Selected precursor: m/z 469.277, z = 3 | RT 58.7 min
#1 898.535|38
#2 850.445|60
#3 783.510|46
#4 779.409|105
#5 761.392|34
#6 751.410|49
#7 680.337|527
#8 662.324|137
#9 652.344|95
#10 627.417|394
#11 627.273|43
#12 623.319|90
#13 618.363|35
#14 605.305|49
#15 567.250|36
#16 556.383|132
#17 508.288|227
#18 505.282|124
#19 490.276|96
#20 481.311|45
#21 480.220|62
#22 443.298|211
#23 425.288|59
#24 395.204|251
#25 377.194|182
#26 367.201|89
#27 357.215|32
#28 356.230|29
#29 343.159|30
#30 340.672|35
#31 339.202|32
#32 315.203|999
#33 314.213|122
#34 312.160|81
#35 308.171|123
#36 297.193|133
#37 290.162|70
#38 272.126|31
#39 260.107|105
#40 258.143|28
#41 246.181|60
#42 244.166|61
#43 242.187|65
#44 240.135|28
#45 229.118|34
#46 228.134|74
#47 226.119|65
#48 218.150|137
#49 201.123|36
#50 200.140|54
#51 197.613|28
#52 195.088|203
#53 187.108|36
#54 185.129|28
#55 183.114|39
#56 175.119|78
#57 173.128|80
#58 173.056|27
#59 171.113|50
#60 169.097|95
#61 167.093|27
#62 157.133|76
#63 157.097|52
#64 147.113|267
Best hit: HGLSLDGVALKPAK
Posterior probability: 0.99
Modified residues: none; Molecular formula: C63H108N18O18; Backbone bonds with an ion: 12 of 13; From protein: Dual-specificity RNA pseudouridine synthase RluF (rsuA1, Q1LNG1); Residues: 535-548; Organism: Cupriavidus metallidurans; Observed mass: 1404.809 Da
Explained peaks:
* 147.11 = y1 +K
* 218.15 = y2 +A
* 315.20 = y3 +P
* 443.30 = y4 +K
* 556.38 = y5 +L
* 627.42 = y6 +A
* 314.21 = y6(2+)
* 783.51 = y8 +GV
* 898.54 = y9 +D
* 195.09 = b2 +HG
* 308.17 = b3 +L
* 395.20 = b4 +S
* 508.29 = b5 +L
* 623.32 = b6 +D
* 312.16 = b6(2+)
* 680.34 = b7 +G
* 340.67 = b7(2+)
* 779.41 = b8 +V
* 850.45 = b9 +A
* 200.14 = y2-H2O
* 201.12 = y2-NH3
* 297.19 = y3-H2O
* 425.29 = y4-H2O
* 290.16 = b3-H2O
* 377.19 = b4-H2O
* 490.28 = b5-H2O
* 605.31 = b6-H2O
* 662.32 = b7-H2O
* 761.39 = b8-H2O
* 167.09 = a2
* 652.34 = a7
* 751.41 = a8
* 157.10 = int. GV
* 157.13 = int. AL-CO
* 169.10 = int. PA
* 171.11 = int. GL
* 173.06 = int. DG
* 185.13 = int. AL
* 228.13 = int. GVA
* 229.12 = int. LD
* 240.14 = int. GLS-H2O
* 242.19 = int. LK
* 258.14 = int. GLS
* 272.13 = int. DGV
* 343.16 = int. DGVA

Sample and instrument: Species of origin: Cupriavidus metallidurans CH34. Experimental condition: medium: Tris-buffered mineral salt medium with sodium gluconate. The digesting enzyme was trypsin. Data were collected with HCD fragmentation on Orbitrap Exploris 480.